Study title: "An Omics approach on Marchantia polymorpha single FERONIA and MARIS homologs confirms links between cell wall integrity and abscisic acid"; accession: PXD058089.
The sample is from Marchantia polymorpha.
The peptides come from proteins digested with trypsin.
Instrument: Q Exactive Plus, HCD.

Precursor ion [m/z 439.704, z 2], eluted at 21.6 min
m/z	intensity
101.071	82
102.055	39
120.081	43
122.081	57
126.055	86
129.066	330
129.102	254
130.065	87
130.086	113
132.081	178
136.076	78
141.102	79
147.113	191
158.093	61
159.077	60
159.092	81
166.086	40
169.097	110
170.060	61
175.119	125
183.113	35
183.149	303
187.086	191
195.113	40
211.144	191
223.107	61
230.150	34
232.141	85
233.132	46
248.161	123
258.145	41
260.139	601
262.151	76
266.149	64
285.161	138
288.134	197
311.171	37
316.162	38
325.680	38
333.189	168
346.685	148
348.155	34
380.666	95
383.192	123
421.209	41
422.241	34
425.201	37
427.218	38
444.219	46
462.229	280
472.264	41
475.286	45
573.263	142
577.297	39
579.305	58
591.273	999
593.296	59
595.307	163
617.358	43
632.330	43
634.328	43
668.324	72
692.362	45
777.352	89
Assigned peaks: y1 175.12; y2 232.14; y3 333.19; y4 462.23; y5 591.27; y6 777.35; b2 288.13; y1-NH3 158.09; y3-NH3 316.16; y4-H2O 444.22; y4-NH3^2+ 223.11; y5-H2O 573.26; y6-NH3^2+ 380.67; a2 260.14; internal-TG 159.08; Imm-E 102.06; Imm-W 159.09
Possible peptides: {"TWEETGR": "almost certain"}
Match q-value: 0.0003
Precursor neutral mass: 877.393 Da
Order taken from the database: none